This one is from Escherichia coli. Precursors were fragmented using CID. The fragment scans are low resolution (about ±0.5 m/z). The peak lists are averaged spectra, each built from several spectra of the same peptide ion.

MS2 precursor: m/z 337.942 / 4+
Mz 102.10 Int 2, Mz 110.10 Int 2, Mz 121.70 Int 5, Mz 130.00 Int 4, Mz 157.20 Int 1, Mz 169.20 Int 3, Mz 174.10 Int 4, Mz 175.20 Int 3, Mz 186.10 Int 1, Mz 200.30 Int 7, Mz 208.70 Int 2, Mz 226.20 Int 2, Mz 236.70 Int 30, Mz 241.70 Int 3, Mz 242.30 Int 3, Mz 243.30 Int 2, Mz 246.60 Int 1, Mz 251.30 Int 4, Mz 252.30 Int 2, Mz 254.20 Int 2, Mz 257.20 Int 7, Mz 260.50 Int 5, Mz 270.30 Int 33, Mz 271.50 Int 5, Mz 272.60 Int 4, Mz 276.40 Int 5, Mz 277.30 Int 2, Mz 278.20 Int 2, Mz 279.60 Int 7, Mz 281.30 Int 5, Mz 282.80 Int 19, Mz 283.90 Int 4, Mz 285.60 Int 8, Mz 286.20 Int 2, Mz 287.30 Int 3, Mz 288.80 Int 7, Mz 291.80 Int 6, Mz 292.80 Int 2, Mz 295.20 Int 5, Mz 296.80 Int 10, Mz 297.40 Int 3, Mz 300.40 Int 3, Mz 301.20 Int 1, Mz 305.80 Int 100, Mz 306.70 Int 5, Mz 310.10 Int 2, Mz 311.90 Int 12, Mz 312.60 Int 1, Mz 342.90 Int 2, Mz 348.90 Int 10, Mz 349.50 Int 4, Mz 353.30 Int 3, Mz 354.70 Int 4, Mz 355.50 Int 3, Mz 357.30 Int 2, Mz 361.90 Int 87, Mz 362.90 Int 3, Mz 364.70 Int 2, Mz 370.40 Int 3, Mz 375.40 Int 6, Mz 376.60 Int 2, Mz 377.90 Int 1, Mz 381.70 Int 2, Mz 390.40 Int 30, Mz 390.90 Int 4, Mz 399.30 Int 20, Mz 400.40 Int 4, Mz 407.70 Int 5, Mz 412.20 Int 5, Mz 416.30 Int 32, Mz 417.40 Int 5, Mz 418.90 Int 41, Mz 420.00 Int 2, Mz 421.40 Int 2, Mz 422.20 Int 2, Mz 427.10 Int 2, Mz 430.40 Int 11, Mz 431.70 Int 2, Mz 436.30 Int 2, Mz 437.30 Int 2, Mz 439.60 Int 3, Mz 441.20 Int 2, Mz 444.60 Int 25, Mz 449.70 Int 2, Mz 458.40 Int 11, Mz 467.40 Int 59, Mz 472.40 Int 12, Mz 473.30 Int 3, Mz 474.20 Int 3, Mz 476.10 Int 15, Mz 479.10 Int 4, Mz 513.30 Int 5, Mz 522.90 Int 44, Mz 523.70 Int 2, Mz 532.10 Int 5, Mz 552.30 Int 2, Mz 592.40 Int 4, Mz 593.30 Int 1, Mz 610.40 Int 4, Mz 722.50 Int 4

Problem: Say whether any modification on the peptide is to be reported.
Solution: No, none to report.

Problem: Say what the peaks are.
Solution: 276.40 -> y2 +TR; 375.40 -> y3 +V; 472.40 -> y4 +P; 236.70 -> y4(2+); 361.90 -> y6(2+) +LH; 390.40 -> y7(2+) +G; 418.90 -> y8(2+) +G; 476.10 -> y9(2+) +N; 270.30 -> b2 +RI; 399.30 -> b3 +E; 513.30 -> b4 +N; 285.60 -> b5(2+) +G; 430.40 -> b8-18(2+); 242.30 -> a2; 400.40 -> b3 M+1; 473.30 -> y4 M+1

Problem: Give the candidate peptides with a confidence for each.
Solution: RIENGGLHPVTR - confident